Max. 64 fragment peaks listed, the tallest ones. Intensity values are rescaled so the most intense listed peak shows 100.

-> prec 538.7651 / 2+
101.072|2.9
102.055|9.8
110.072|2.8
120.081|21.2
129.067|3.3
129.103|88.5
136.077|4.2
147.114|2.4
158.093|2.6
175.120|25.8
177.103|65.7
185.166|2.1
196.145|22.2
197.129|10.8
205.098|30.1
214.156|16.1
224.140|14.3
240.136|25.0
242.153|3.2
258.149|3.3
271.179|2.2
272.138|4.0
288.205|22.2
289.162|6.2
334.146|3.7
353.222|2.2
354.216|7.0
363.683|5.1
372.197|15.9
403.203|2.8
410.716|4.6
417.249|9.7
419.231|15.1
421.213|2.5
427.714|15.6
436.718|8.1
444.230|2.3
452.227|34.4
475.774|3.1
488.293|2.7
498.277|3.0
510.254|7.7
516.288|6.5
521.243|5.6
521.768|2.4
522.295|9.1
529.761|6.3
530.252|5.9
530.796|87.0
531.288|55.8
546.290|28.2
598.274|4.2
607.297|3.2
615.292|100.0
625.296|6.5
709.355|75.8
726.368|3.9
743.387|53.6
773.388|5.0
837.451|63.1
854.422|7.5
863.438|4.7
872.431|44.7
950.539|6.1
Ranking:
  GFEKYYNR - 0.99
Precursor error: +6.5 ppm
Bond coverage: 7 of 7
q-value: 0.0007
Stretches of unproven order: none
Matched peaks: {"Imm-E": 102.055, "Imm-F": 120.081, "Imm-Y": 136.077, "y1-NH3": 158.093, "y1": 175.120, "a2": 177.103, "b2": 205.098, "y2-NH3": 272.138, "y2": 289.162, "y5-NH3++": 363.683, "y5++": 372.197, "int. EKY": 421.213, "y6-H2O++": 427.714, "y6++": 436.718, "b4-H2O": 444.230, "y3": 452.227, "y7++": 510.254, "p-H2O++": 529.761, "p-NH3++": 530.252, "y4": 615.292, "b5": 625.296, "y5": 743.387, "y6-H2O": 854.422, "y6": 872.431}

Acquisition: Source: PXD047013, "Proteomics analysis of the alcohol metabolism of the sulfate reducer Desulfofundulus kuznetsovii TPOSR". Organism of origin: Desulfofundulus sp. TPOSR. Recorded for this sample: strain: TPOSR (DSM 110707); genome: GCF_011393055.1; material: cells; treatment: methanol (20 mM) as electron donor; time: mid-exponential phase. Proteins were digested with trypsin. Fragmentation: HCD; instrument: Orbitrap Exploris 480.